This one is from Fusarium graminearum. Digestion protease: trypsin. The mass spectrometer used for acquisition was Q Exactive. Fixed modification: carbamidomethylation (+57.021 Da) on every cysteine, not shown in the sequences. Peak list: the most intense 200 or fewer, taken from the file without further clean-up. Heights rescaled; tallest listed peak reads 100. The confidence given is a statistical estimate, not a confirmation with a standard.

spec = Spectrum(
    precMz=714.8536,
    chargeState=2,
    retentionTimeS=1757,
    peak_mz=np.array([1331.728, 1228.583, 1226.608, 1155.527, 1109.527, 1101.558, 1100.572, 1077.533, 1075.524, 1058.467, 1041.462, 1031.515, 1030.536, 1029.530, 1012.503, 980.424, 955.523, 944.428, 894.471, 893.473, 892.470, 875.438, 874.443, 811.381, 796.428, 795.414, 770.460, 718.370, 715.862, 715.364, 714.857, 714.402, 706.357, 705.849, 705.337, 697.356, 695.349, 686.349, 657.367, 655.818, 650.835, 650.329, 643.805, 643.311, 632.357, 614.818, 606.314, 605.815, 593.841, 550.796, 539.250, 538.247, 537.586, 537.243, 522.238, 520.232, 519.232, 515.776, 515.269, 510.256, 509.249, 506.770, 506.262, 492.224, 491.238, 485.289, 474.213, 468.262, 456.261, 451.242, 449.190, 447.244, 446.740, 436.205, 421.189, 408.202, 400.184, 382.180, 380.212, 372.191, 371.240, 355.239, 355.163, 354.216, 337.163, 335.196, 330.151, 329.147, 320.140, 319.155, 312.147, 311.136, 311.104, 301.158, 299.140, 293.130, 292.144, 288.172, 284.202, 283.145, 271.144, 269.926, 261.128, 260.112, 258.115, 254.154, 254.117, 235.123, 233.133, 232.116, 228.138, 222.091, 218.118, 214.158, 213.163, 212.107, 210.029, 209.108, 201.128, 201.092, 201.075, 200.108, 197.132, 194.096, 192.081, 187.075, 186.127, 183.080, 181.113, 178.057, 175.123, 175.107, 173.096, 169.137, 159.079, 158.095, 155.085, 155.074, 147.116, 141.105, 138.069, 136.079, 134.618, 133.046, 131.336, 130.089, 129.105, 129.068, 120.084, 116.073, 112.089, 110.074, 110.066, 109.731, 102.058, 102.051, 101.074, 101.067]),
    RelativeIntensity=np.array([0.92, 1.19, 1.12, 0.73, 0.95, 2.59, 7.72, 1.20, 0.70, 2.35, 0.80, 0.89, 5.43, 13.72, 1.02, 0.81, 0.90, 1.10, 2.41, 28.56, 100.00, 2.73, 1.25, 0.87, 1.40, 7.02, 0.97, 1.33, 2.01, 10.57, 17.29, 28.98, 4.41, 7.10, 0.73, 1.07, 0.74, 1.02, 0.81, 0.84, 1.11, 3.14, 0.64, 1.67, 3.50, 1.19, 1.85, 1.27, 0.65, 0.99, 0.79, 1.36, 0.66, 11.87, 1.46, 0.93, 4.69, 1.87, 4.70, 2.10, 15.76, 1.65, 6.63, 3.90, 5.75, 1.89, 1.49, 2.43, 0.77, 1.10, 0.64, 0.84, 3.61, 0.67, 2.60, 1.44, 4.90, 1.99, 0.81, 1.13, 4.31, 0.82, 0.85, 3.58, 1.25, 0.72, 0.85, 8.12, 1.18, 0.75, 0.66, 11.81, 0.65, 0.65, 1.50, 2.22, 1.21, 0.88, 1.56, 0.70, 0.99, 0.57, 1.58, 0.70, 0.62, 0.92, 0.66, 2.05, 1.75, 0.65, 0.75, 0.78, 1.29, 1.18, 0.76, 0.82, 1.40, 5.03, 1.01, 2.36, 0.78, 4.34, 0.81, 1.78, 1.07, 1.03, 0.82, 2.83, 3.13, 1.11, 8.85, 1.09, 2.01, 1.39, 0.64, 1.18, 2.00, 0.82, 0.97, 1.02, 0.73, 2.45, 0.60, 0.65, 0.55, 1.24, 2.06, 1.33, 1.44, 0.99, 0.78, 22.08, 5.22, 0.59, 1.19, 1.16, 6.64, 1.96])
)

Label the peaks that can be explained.
110.074 = imm H, 120.084 = imm F, 158.095 = y1-NH3, 183.080 = b2-H2O, 201.092 = b2, 301.158 = a3, 311.136 = b3-H2O, 329.147 = b3, 330.151 = b3 13C, 337.163 = int QAH, 354.216 = y3-NH3, 371.240 = y3, 372.191 = a4, 382.180 = b4-H2O, 400.184 = b4, 408.202 = int AQAH, 446.740 = y7(2+), 447.244 = y7(2+) 13C, 468.262 = y4-NH3, 485.289 = y4, 509.249 = a5, 510.256 = a5 13C, 515.269 = y8(2+), 519.232 = b5-H2O, 520.232 = b5-H2O 13C, 522.238 = int PYFN, 537.243 = b5, 538.247 = b5 13C, 539.250 = b5 13C2, 550.796 = y9(2+), 606.314 = y10-NH3(2+), 614.818 = y10(2+), 632.357 = y5, 650.329 = y11(2+), 650.835 = y11(2+) 13C, 705.849 = p-H2O(2+), 706.357 = p-H2O(2+) 13C, 714.857 = p(2+), 715.364 = p(2+) 13C, 715.862 = p(2+) 13C2, 795.414 = y6, 875.438 = y7-NH3, 892.470 = y7, 893.473 = y7 13C, 894.471 = y7 13C2, 944.428 = b8, 1012.503 = y8-NH3, 1029.530 = y8, 1030.536 = y8 13C, 1041.462 = b9-NH3, 1058.467 = b9, 1100.572 = y9, 1155.527 = b10

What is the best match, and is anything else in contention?
- EAQAHPYFNPVR: 99%

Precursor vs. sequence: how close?
-1.4 ppm, based on a calculated m/z of 714.8546.